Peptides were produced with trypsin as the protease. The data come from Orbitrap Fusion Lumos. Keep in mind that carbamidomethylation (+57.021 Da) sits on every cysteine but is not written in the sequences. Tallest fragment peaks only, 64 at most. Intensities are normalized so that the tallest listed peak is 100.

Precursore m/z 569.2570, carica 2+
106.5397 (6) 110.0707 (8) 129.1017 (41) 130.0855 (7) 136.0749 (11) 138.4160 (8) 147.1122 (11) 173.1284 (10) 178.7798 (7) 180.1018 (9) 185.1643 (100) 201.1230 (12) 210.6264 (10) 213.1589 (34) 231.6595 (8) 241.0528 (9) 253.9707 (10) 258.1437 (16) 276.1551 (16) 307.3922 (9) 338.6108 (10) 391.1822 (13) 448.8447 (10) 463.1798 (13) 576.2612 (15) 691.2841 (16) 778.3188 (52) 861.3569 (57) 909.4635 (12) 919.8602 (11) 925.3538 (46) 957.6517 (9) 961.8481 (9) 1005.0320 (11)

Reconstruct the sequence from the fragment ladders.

Precursor m/z = 569.2570, charge = 2+, neutral mass = 1136.499 Da.

y series | from C-terminus | start H2O + H+ (19.018):
y1 147.1122: +128.0944 = K
y2 276.1551: +129.0429 = E
y3 391.1822: +115.0271 = D
y5 576.2612: +185.0790 = possibly A + N, or G + Q
y6 691.2841: +115.0229 = D
y7 778.3188: +87.0347 = S
y8 925.3538: +147.0350 = M(+15.99)
Interval from the last y ion to the full peptide (MH+): 212.15 = possibly L/I + V

What the steps support is [212.15 Da]M[+15.9949]SD[185.0790 Da]DEK; they leave the rest open.

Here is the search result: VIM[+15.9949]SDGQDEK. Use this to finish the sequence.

VI weighs 212.152, for the gap of 212.15.
GQ weighs 185.080, for the gap of 185.0790.
Total: 1136.502 Da calculated, 1136.499 Da from the precursor.

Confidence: 0.99
Peak annotations: y1-H2O = 129.1017, y1-NH3 = 130.0855, y1 = 147.1122, a2 = 185.1643, b2 = 213.1589, y2-H2O = 258.1437, y2 = 276.1551, y3 = 391.1822, y8^2 = 463.1798, y5 = 576.2612, y6 = 691.2841, y7 = 778.3188, y8-CH4SO = 861.3569, y8 = 925.3538